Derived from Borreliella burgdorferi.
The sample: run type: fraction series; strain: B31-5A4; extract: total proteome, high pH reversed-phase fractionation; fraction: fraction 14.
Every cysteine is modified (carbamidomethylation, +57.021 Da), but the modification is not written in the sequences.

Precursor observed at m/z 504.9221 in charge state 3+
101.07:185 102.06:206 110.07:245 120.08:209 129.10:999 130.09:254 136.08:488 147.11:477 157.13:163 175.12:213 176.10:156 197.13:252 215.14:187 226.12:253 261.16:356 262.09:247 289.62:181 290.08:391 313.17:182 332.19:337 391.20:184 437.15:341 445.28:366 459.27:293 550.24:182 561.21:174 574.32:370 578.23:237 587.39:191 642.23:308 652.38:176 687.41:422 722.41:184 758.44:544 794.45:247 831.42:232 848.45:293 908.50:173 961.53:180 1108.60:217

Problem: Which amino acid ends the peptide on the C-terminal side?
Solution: Lysine (K)

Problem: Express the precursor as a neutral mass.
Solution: The neutral mass is 1511.744 Da, from (m/z − 1.00728) × 3.

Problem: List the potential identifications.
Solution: M(+15.99)NQDHLALEIANK
Posterior probability: 99%

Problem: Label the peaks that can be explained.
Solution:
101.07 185 Imm-Q
102.06 206 Imm-E
110.07 245 Imm-H
120.08 209 unknown
129.10 999 y1-H2O
130.09 254 y1-NH3
136.08 488 unknown
147.11 477 y1
157.13 163 unknown
175.12 213 unknown
176.10 156 unknown
197.13 252 unknown
215.14 187 unknown
226.12 253 unknown
261.16 356 y2
262.09 247 b2
289.62 181 unknown
290.08 391 unknown
313.17 182 unknown
332.19 337 y3
391.20 184 unknown
437.15 341 unknown
445.28 366 y4
459.27 293 unknown
550.24 182 unknown
561.21 174 unknown
574.32 370 y5
578.23 237 b5-CH4SO
587.39 191 unknown
642.23 308 b5
652.38 176 unknown
687.41 422 y6
722.41 184 unknown
758.44 544 y7
794.45 247 unknown
831.42 232 unknown
848.45 293 unknown
908.50 173 unknown
961.53 180 unknown
1108.60 217 unknown

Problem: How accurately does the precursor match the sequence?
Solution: The calculated m/z is 504.9207, so the error is +2.8 ppm.

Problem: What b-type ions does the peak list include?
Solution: b2 and b5.

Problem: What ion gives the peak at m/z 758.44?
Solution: The peak at m/z 758.44 comes from y7, that is, the last 7 residues (ALEIANK), charge 1+.